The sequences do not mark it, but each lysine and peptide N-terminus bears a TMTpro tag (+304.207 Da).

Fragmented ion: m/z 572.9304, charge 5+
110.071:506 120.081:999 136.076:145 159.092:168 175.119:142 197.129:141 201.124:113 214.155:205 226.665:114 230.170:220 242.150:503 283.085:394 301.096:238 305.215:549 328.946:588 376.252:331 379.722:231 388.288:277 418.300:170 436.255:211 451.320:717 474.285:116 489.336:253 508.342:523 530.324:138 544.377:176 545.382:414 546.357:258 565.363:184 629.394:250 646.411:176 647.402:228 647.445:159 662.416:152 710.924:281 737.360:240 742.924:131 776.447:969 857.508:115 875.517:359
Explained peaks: [(120.08, "imm F"), (214.16, "internal-IQ-CO"), (242.15, "internal-IQ"), (305.22, "tag ion"), (376.25, "b(1)"), (451.32, "y(1)"), (489.34, "b(2)"), (508.34, "y(2)"), (546.36, "b(3)"), (629.39, "b(4)-H2O"), (647.40, "b(4)"), (710.92, "y(8)-CH4SO(2+)"), (742.92, "y(8)(2+)"), (776.45, "b(5)"), (857.51, "b(6)-H2O"), (875.52, "b(6)")]
Peptide: ALGTEVIQLFPEKGNM[Oxidation]GK
Certainty: very high, 99%
Modifications: oxidation on M16
Formula: C110[13C]21H217N25[15N]6O36S
Precursor error: -6.8 ppm
Intensity explained: 55%
Bonds covered: 9 of 17
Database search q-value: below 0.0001
Protein: Apoptosis-inducing factor 1, mitochondrial (AIFM1, O95831)
Location: 325-342
Observed mass: 2859.616 Da
Order not fixed by the main ion series: I7-F10, P11-M16

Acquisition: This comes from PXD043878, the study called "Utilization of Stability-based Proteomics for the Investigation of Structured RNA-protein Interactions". Sample origin: Homo sapiens. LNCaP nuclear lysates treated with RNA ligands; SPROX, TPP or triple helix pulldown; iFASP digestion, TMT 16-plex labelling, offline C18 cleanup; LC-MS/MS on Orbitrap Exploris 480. The peptides result from digestion with trypsin. Measured on Orbitrap Exploris 480 (HCD).